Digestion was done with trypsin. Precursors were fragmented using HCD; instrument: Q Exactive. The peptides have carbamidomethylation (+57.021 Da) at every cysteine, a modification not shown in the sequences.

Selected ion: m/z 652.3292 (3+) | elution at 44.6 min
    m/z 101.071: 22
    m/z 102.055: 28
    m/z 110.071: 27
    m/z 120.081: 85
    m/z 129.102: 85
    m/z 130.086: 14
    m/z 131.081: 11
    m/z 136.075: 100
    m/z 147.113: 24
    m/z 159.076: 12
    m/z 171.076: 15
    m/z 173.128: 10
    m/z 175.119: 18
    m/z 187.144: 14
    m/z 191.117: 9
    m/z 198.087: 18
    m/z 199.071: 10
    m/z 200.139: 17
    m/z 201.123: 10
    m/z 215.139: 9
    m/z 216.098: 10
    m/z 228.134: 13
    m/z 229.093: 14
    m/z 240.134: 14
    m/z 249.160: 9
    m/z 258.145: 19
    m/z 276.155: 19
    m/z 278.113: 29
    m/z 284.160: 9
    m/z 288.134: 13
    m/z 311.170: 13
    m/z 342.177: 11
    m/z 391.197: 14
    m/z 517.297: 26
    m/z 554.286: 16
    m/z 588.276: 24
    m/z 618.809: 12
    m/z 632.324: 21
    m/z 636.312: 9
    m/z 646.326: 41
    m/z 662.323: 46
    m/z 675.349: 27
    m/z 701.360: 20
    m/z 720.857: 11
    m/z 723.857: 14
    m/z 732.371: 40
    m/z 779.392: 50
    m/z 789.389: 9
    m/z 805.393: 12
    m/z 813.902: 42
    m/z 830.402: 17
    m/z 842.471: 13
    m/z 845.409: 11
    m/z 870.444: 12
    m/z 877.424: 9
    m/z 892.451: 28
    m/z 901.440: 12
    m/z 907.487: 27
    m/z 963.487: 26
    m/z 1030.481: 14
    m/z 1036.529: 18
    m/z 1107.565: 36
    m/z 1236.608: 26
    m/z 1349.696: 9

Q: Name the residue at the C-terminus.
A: Lysine [K].

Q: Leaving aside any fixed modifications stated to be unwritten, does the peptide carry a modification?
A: No modification to report.

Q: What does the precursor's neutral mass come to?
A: A neutral mass of 1953.966 Da follows from (m/z − 1.00728) × 3.

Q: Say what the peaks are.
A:
147.113 y1
276.155 y2
517.297 y4
632.324 y5
779.392 y6
907.487 y7
1036.529 y8
1107.565 y9
554.286 y9 2+
1236.608 y10
618.809 y10 2+
1349.696 y11
675.349 y11 2+
732.371 y12 2+
813.902 y13 2+
870.444 y14 2+
216.098 b2
129.102 y1-H2O
130.086 y1-NH3
258.145 y2-H2O
723.857 y12-NH3 2+
805.393 y13-NH3 2+
198.087 b2-H2O
199.071 b2-NH3
311.170 b3-H2O
588.276 b5-H2O
701.360 b6-H2O
830.402 b7-H2O
901.440 b8-H2O
1030.481 b9-H2O
101.071 a1
646.326 parent-H2O 3+
173.128 SI-CO internal
200.139 NL-CO internal
201.123 SI internal
228.134 NL internal
278.113 YN internal
391.197 IYN internal
102.055 Imm-E
120.081 Imm-F
136.075 Imm-Y

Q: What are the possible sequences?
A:
- QSIYNLEAEKFDLQEK - almost certain

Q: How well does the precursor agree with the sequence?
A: m/z calculated: 652.3301. Resulting error: -1.3 ppm.

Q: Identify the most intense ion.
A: m/z 136.075 is due to Imm-Y, that is, the immonium ion of tyrosine.

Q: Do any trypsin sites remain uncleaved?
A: 1 found, after K10.